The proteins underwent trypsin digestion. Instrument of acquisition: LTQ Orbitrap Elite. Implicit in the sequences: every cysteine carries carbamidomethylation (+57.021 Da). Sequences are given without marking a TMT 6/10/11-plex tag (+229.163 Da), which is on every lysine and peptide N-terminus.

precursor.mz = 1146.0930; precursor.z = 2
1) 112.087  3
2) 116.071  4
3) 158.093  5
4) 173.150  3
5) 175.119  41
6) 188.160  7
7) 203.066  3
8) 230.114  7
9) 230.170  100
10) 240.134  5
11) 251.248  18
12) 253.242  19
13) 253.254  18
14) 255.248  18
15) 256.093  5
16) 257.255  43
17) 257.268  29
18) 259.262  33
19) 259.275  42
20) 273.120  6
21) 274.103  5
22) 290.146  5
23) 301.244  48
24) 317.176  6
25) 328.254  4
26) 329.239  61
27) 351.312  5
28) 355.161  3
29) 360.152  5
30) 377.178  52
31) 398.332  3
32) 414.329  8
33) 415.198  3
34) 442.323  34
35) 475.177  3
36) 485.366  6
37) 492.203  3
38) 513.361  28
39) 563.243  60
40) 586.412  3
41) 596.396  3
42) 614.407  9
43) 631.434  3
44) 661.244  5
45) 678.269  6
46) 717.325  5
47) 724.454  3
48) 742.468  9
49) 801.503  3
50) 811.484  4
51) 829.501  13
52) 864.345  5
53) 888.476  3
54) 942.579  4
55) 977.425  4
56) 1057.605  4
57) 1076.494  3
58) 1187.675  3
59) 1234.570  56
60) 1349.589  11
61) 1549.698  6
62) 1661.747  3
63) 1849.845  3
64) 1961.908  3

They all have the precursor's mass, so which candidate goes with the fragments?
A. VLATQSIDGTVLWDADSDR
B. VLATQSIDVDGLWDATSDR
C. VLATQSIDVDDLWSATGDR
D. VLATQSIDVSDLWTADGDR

The answer is VLATQSIDGTVLWDADSDR, option A.

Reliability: 0.99
Labelled peaks: 112.087 immonium R-NH3, 158.093 y1-NH3, 175.119 y1, 203.066 internal DS, 230.114 internal TQ, 230.170 cleaved tag, 256.093 internal DGT-H2O, 273.120 y2-NH3, 274.103 internal DGT, 290.146 y2, 301.244 a1, 329.239 b1, 360.152 y3-NH3, 377.178 y3, 414.329 a2, 415.198 internal LWD, 442.323 b2, 475.177 y4-NH3, 485.366 a3, 492.203 y4, 513.361 b3, 563.243 y5, 586.412 a4, 596.396 b4-H2O, 614.407 b4, 661.244 y6-NH3, 678.269 y6, 724.454 b5-H2O, 742.468 b5, 801.503 a6, 811.484 b6-H2O, 829.501 b6, 864.345 y7, 942.579 b7, 977.425 y8, 1057.605 b8, 1076.494 y9, 1234.570 y11, 1349.589 y12, 1549.698 y14, 1849.845 y17